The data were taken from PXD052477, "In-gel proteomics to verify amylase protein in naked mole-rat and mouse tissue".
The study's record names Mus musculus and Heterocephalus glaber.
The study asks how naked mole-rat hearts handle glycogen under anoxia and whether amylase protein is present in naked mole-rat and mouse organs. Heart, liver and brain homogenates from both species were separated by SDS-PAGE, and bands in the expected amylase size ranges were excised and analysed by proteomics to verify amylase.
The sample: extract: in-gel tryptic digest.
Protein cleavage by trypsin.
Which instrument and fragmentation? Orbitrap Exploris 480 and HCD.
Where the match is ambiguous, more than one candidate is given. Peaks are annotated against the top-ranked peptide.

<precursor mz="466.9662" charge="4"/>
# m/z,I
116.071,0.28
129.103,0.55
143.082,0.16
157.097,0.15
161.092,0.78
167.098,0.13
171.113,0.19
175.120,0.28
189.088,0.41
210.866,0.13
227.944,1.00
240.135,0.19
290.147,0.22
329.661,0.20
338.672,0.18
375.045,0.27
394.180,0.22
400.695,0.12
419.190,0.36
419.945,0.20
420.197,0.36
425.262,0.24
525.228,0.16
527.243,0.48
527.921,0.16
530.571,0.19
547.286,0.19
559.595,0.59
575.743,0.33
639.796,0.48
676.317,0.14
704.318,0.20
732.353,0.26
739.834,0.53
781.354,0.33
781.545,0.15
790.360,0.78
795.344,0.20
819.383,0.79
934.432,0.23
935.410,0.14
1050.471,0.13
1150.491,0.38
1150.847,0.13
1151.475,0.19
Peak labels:
161.09: a2
175.12: y1
189.09: b2
290.15: y2
329.66: y5-H2O++
394.18: y6-H2O++
419.19: y3
419.95: y14++++
420.20: y14++++ isotope
525.23: y8++
527.24: y13+++
547.29: y4
559.60: y14+++
575.74: y9++
639.80: y10++
704.32: y11++
739.83: y12++
781.35: y13-H2O++
790.36: y13++
1150.49: y9
Best candidate: TSPTAEKTDEEEKEDR
Assignment confidence: high, 99%
Modifications: none; Molecular formula: C74H121N21O35; Monoisotopic mass: 1863.8334 Da; Bonds covered: 11 of 15; Residues the ladder does not order: T1-S2, D9-E12